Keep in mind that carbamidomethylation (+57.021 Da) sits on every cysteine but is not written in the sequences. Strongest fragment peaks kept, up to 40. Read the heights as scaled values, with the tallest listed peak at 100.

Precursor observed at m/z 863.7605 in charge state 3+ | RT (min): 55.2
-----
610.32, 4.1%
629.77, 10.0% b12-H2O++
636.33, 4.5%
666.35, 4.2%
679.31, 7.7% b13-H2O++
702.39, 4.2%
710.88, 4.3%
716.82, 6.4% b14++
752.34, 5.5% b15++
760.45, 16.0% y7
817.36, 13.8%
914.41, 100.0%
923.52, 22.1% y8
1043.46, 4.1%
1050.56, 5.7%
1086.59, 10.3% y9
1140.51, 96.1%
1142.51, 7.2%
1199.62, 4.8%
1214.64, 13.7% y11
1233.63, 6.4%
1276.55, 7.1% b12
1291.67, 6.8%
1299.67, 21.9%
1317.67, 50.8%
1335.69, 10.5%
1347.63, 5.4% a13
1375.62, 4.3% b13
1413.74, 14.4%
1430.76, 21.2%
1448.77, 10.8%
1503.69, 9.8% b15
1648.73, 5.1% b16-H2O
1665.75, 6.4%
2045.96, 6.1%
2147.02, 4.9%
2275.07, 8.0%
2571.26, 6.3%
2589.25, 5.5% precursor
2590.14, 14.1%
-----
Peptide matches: {"TAGPTDKQETCSVGAYYSTVNVIK": "highly likely"}
Modifications: only the fixed ones
Chemical formula: C111H177N29O40S
Share of listed intensity explained: 23%
Cleavages seen: 6 of 23
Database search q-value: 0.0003
Residues the ladder does not order: T1-S12, S18-K24
Likely co-fragmented peptide: VTIQTELHQPSTLPEPPQEGACR, charge 3, m/z 863.43; its peaks: y7 817.36, y9 1043.46, b9 1050.56, y10 1140.51, b12 1335.69, b13 1448.77, y19 2147.02

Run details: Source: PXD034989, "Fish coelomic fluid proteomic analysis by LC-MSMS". Proteins were digested with trypsin. Measurements were performed with timsTOF Pro as the instrument.